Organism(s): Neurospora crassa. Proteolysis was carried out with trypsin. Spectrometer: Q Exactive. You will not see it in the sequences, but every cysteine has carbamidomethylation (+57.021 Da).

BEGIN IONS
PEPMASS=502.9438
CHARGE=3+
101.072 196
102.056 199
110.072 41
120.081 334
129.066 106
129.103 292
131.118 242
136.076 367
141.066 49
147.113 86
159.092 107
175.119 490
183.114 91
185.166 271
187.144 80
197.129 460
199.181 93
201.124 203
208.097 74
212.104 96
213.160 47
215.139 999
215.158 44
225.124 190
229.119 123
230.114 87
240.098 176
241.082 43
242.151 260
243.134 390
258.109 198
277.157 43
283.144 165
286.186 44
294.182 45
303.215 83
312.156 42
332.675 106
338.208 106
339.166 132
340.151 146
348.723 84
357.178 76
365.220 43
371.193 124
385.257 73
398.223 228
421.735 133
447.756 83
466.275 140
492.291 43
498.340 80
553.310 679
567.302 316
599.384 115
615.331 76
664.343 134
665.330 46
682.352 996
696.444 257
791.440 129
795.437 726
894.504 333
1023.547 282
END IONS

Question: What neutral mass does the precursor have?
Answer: 1505.810 Da, from (m/z − 1.00728) × 3.

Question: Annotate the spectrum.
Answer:
imm. Q 101.072
a1 102.056
imm. Y 136.076
y1 175.119
VI-CO internal 185.166
EV-CO internal 201.124
VI internal 213.160
a2 215.139
b2-H2O 225.124
EV internal 229.119
QE-CO internal 230.114
QE-H2O internal 240.098
LQ internal 242.151
b2 243.134
QE internal 258.109
y4++ 277.157
y2-NH3 286.186
y2 303.215
y5-H2O++ 332.675
b3-H2O 338.208
QEV-H2O internal 339.166
QEV internal 357.178
LQE internal 371.193
y6++ 398.223
y7++ 447.756
y3 466.275
y4 553.310
y9-H2O++ 567.302
y5-H2O 664.343
y5-NH3 665.330
y5 682.352
y6 795.437
y7 894.504
y8 1023.547

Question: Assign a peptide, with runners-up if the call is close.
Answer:
1) ELLQEVIESYKR | 99%

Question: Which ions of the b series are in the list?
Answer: b2.